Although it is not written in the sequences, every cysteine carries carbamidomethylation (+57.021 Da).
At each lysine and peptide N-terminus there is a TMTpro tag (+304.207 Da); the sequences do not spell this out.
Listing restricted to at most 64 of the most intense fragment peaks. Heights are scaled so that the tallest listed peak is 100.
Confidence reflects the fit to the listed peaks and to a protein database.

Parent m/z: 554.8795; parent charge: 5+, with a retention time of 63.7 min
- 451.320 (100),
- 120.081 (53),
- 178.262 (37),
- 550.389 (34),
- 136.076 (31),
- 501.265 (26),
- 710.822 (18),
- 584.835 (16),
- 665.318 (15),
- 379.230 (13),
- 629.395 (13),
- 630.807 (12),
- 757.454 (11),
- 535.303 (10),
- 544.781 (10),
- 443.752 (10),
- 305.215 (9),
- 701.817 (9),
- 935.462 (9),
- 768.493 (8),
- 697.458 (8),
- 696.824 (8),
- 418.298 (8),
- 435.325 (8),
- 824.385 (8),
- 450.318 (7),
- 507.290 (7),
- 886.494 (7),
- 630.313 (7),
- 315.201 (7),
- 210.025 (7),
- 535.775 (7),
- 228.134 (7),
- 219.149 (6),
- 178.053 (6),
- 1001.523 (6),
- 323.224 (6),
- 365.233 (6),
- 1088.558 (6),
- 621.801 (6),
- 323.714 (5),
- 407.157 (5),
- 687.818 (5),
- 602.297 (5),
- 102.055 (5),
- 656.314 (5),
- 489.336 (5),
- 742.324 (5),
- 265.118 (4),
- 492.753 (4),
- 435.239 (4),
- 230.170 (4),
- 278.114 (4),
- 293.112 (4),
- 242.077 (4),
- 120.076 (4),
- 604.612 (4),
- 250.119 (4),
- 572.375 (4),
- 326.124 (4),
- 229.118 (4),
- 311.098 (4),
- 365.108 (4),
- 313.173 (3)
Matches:
* LM[+15.9949]AGQEDSNGCINYEAFVK	90%
Chemical formula: C107[13C]14H190N26[15N]4O39S2
Calculated monoisotopic mass: 2769.3599 Da
Matched intensity: 45%
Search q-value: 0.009
Source protein: Myosin light chain 3 (Myl3, P09542)
Position in protein: 181-199
Species: Mus musculus
Neutral mass: 2769.361 Da
Fragment annotation:
| m/z | ion |
|---|---|
| 451.320 | y1 |
| 550.389 | y2 |
| 697.458 | y3 |
| 768.493 | y4 |
| 418.298 | b1 |
| 572.375 | b3-CH4SO |
| 629.395 | b4-CH4SO |
| 757.454 | b5-CH4SO |
| 886.494 | b6-CH4SO |
| 1001.523 | b7-CH4SO |
| 1088.558 | b8-CH4SO |
| 407.157 | internal NYE |
| 102.055 | immonium E |
| 120.081 | immonium F |
| 136.076 | immonium Y |
| 305.215 | cleaved tag |

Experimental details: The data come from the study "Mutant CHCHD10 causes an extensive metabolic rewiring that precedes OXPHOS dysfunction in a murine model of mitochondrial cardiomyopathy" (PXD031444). The sample under study is from Mus musculus. Experimental condition: material: heart. Proteins were subjected to digestion with trypsin. Spectra from Orbitrap Fusion Lumos, fragmentation method HCD.